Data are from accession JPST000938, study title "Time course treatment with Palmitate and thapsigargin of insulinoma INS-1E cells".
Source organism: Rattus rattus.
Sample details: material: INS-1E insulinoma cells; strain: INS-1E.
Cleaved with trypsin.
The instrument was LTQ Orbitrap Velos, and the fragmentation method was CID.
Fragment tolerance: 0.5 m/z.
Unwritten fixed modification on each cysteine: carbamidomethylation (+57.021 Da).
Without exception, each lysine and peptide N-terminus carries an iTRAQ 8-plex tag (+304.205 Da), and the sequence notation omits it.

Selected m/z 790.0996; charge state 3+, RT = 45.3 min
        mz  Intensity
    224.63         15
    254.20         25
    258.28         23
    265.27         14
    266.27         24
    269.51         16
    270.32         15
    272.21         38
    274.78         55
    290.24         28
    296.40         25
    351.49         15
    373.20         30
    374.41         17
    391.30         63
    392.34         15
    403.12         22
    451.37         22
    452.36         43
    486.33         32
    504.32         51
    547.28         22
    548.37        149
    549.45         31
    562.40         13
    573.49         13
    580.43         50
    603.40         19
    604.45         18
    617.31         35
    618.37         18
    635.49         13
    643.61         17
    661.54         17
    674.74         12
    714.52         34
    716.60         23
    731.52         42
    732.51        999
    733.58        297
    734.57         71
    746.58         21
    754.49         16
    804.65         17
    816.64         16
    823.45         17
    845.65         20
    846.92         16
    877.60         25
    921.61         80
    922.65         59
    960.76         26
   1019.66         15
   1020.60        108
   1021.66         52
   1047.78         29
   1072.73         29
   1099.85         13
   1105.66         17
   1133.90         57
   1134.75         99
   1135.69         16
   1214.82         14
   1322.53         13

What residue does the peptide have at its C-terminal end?
That is lysine (K).

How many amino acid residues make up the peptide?
It contains 17 residues.

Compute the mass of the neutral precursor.
2367.277 Da [(m/z − 1.00728) × 3].

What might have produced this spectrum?
- M[Oxidation]GPDTVVITSSDLPSPK (0.99)

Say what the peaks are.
{"732.51": "y4", "733.58": "y4 13C", "548.37": "y2", "1020.60": "b7", "1134.75": "y8", "921.61": "b6", "922.65": "b6 13C", "274.78": "y2^2", "1021.66": "b7 13C", "452.36": "b1", "714.52": "y4-H2O", "549.45": "y2 13C", "1047.78": "y7", "960.76": "y6", "451.37": "y1", "845.65": "y5", "1135.69": "y8 13C"}

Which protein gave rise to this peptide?
Pyridoxal kinase (Pdxk, O35331, Rattus norvegicus), residues 178 to 194; the same sequence is also encoded elsewhere (other genes: 2).